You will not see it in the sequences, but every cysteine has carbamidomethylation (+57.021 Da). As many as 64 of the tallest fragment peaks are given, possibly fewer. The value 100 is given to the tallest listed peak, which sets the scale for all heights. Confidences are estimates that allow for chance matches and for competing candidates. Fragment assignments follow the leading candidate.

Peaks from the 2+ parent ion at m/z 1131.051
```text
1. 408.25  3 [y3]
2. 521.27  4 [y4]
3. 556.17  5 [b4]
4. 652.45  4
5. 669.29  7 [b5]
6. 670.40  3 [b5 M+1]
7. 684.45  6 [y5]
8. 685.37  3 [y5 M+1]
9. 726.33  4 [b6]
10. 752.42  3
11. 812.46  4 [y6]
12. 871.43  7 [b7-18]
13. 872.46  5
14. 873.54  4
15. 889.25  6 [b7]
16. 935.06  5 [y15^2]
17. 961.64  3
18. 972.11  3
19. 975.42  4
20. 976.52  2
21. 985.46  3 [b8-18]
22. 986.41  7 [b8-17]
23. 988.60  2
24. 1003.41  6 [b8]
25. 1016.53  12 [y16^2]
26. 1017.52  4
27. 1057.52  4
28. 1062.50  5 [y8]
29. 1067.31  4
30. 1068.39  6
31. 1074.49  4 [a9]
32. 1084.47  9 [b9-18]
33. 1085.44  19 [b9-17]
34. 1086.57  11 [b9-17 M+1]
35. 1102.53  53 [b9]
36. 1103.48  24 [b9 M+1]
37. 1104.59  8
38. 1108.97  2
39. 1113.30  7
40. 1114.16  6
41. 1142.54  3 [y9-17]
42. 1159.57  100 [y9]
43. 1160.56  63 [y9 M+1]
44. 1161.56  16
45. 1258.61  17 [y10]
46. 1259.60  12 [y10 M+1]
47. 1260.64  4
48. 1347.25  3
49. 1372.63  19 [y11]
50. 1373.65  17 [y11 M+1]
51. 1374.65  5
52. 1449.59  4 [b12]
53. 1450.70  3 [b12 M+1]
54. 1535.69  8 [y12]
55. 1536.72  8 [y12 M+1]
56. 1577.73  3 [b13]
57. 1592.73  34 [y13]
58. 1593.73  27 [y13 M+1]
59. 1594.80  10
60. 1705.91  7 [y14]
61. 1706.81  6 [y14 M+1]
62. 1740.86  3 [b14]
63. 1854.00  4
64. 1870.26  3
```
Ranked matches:
  TQYYIGYNVPSYQYLFNK [confident, 99%]
Elemental formula: C109H149N23O30
Calculated mass: 2260.0841 Da
Explained intensity: 82%
Bond coverage: 13 of 17
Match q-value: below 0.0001

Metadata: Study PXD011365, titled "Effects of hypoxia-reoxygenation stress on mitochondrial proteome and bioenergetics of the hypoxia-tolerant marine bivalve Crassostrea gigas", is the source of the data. Sampled organism(s): Magallana gigas. Experimental condition: material: gill mitochondria; extract: phosphoprotein-enriched mitochondrial proteins. Digested with trypsin. Fragment m/z values are accurate only to about 0.5.